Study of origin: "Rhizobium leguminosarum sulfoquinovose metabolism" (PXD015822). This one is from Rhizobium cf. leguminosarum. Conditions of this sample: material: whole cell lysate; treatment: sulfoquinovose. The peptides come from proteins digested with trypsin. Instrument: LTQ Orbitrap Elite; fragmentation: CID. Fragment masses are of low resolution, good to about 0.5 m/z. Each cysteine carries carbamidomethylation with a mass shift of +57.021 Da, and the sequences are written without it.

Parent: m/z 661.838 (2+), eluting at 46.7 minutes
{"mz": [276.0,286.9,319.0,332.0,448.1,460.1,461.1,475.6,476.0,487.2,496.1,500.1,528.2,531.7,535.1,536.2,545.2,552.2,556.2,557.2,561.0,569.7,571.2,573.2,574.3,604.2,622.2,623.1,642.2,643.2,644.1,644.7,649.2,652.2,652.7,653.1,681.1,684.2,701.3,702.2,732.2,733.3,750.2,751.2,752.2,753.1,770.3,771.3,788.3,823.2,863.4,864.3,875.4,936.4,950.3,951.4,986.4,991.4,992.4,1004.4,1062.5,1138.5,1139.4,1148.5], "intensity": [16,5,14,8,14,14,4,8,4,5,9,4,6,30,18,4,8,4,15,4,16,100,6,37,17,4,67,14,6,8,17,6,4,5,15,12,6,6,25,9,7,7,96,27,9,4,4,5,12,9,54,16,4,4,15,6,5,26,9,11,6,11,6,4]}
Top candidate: ALFQIQSSEGSR
ID confidence: 99%
Also possible: -
Modified residues: none; Elemental formula: C56H91N17O20; Calculated monoisotopic mass: 1321.6626 Da; Matched intensity: 75%; Cleavages seen: 9 of 11; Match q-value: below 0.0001; Neutral mass: 1321.661 Da
Peak annotations: {"319.0": "y(3)", "332.0": "b(3)", "448.1": "y(4)", "460.1": "b(4)", "461.1": "b(4) isotope", "496.1": "y(9)++", "535.1": "y(5)", "536.2": "y(5) isotope", "545.2": "a(5)", "556.2": "b(5)-NH3", "557.2": "b(5)-NH3 isotope", "569.7": "y(10)++", "573.2": "b(5)", "574.3": "b(5) isotope", "604.2": "y(6)-H2O", "622.2": "y(6)", "623.1": "y(6) isotope", "652.7": "p-H2O++", "684.2": "b(6)-NH3", "701.3": "b(6)", "702.2": "b(6) isotope", "732.2": "y(7)-H2O", "750.2": "y(7)", "751.2": "y(7) isotope", "770.3": "b(7)-H2O", "771.3": "b(7)-NH3", "788.3": "b(7)", "863.4": "y(8)", "864.3": "y(8) isotope", "875.4": "b(8)", "986.4": "b(9)-H2O", "991.4": "y(9)", "992.4": "y(9) isotope", "1004.4": "b(9)", "1138.5": "y(10)", "1139.4": "y(10) isotope", "1148.5": "b(11)"}